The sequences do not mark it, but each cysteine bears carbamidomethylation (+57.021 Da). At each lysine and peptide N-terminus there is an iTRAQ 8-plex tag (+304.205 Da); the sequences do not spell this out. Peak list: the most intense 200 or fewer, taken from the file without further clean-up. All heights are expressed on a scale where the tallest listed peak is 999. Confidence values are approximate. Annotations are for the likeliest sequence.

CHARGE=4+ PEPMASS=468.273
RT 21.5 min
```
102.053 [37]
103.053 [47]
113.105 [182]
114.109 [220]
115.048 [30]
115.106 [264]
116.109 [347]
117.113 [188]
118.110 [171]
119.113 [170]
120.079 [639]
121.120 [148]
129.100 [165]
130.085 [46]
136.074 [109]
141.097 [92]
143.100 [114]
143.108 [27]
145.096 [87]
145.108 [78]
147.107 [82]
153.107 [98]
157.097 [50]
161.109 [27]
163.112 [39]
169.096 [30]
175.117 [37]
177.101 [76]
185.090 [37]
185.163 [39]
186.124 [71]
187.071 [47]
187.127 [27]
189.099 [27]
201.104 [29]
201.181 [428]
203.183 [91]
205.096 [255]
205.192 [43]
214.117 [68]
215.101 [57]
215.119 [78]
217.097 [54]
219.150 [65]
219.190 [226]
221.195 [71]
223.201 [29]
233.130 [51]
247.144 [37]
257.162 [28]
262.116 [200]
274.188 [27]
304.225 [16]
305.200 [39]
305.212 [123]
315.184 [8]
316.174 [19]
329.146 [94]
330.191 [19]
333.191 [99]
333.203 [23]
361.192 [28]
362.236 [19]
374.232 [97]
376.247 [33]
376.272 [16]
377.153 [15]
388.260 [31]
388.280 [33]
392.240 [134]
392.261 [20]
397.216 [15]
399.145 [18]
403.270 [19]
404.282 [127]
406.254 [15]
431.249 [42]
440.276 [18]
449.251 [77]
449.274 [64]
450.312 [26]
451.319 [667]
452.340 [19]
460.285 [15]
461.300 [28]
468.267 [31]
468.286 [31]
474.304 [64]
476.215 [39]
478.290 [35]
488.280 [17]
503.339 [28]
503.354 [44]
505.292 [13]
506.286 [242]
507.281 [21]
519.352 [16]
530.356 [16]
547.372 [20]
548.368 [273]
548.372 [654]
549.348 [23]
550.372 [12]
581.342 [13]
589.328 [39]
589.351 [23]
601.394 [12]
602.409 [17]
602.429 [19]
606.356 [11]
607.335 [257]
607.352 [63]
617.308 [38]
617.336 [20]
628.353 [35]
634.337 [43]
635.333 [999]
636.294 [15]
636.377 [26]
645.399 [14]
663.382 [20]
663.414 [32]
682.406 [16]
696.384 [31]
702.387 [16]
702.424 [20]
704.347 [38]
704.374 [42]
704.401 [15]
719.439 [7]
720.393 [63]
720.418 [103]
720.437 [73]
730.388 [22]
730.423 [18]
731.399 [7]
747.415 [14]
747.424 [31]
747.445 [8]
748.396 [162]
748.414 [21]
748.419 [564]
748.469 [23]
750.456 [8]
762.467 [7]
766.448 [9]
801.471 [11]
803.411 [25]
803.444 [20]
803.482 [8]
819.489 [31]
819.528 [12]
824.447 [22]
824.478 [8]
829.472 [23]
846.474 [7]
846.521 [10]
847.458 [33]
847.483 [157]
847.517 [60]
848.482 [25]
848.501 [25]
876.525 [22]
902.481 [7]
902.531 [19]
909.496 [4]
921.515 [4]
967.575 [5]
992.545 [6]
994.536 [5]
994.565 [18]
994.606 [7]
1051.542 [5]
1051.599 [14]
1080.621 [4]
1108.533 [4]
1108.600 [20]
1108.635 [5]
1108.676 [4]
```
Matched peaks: y1+ 451.319; y2+ 548.372; y4+ 762.467; y5+ 819.489; b1+ 392.240; b2+ 449.274; b3+ 506.286; b4+ 635.333; b5+ 748.414; b6+ 847.483; b7+ 994.565; b9+ 1108.600; y5-H2O+ 801.471; y11-H2O++ 702.387; b2-H2O+ 431.249; b3-H2O+ 488.280; b6-H2O+ 829.472; a3+ 478.290; a4+ 607.335; a5+ 720.418; parent++++ 468.267; int. GGV 214.117; int. FGG 262.116; int. GGVD 329.146; tag ion 305.212; tag reporter 113.105; tag reporter 114.109; tag reporter 115.106; tag reporter 116.109; tag reporter 117.113; tag reporter 118.110; tag reporter 119.113; tag reporter 121.120; b6+ M+1 848.482
Assignment: SGGELVFGGVDPK, confident, 99%
Modified residues: only the fixed ones | Formula: C70[13C]14H136N20[15N]2O25 | Backbone bonds with an ion: 11 of 12 | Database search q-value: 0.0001

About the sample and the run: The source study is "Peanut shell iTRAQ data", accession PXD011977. The sample originates from Arachis hypogaea. Recorded for this sample: run type: fraction series; material: shell; extract: high-pH reversed-phase peptide fraction; itraq channels: mixed treatment conditions. Peptides were generated by digestion with trypsin. Acquisition was done on TripleTOF 5600.